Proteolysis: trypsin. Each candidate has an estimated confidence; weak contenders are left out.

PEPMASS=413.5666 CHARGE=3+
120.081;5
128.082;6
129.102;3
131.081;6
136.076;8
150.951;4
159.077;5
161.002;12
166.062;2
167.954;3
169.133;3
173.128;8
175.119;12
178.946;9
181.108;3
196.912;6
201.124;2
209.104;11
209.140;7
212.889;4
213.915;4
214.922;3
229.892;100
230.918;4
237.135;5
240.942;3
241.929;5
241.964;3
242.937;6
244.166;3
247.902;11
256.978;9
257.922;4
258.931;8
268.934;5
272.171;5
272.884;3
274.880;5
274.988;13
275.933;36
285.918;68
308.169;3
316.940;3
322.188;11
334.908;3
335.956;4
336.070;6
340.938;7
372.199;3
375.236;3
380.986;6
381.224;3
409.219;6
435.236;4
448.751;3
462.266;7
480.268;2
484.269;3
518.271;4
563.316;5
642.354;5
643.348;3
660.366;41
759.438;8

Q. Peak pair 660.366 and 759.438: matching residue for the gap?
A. The two peaks differ by 99.072; this matches valine (V), residue mass 99.068.

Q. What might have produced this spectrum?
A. {"ASLAHVPTSTVR": "almost certain"}

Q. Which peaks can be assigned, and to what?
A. 660.366 y6 | 175.119 y1 | 759.438 y7 | 462.266 y4 | 131.081 a2 | 642.354 y6-H2O | 159.077 b2 | 563.316 y5 | 643.348 y6-NH3 | 375.236 y3 | 484.269 y9^2+ | 244.166 a3 | 448.751 y8^2+

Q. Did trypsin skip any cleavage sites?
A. No missed cleavages.

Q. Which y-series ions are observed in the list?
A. y1, y3, y4, y5, y6, y7, y8 and y9.

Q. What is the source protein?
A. UBA domain-containing protein (PTSG_09002, F2ULX5, Salpingoeca rosetta), residues 1654 to 1665.